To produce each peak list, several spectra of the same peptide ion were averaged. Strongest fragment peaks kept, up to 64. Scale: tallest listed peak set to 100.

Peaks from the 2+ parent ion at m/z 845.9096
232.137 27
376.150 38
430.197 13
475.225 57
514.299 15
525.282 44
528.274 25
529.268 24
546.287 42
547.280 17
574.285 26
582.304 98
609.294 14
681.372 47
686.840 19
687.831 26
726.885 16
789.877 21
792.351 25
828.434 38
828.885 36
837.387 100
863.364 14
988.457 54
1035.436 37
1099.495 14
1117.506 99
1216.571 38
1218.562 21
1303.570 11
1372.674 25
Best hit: NGFGVVEC(+57.02)FVGHGVGR [99%]
Modifications: carbamidomethylation on C8
Chemical formula: C74H111N23O21S
Share of listed intensity explained: 69%
Bond coverage: 11 of 15
Stretches of unproven order: N1-F3, G13-V14, G15-R16
Assigned peaks:
232.137 → y2
376.150 → b4
475.225 → b5
525.282 → y5
574.285 → b6
582.304 → y6
681.372 → y7
686.840 → y13^2
828.434 → y8
837.387 → prec-NH3^2
863.364 → b8
988.457 → y9
1099.495 → y10-H2O
1117.506 → y10
1216.571 → y11
1303.570 → b12
1372.674 → y13

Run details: Sample species: Zea mays. The fragmentation method was CID.